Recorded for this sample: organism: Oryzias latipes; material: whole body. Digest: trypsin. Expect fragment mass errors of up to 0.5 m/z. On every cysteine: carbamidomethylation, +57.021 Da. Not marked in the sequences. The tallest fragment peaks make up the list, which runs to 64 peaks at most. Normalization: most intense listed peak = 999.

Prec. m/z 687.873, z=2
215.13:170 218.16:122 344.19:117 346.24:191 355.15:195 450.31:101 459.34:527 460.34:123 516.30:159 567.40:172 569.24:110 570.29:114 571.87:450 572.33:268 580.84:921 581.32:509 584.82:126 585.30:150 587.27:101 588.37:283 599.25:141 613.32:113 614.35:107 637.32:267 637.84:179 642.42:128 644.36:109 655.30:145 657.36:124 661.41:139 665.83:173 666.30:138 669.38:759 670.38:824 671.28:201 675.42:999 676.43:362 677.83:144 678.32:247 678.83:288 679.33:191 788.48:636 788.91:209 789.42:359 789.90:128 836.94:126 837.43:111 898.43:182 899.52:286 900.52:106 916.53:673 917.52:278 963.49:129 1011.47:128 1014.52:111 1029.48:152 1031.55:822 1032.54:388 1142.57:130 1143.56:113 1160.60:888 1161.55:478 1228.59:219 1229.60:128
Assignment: TLEDQLSEIKAK
Estimated confidence: 99%
Intensity explained: 61%; Bonds covered: 11 of 11; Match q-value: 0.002; Neutral mass: 1373.731 Da
Annotation: 218.16 [y2+], 346.24 [y3+], 459.34 [y4+], 588.37 [y5+], 675.42 [y6+], 788.48 [y7+], 916.53 [y8+], 1031.55 [y9+], 516.30 [y9++], 1160.60 [y10+], 580.84 [y10++], 637.32 [y11++], 215.13 [b2+], 344.19 [b3+], 587.27 [b5+], 1029.48 [b9+], 1228.59 [b11+], 657.36 [y6-H2O+], 899.52 [y8-NH3+], 1014.52 [y9-NH3+], 1142.57 [y10-H2O+], 569.24 [b5-H2O+], 570.29 [b5-NH3+], 898.43 [b8-H2O+], 1011.47 [b9-H2O+], 678.83 [parent-H2O++], 460.34 [y4+ isotope], 676.43 [y6+ isotope], 900.52 [y8-NH3+ isotope], 917.52 [y8+ isotope], 1032.54 [y9+ isotope], 1161.55 [y10+ isotope], 1229.60 [b11+ isotope]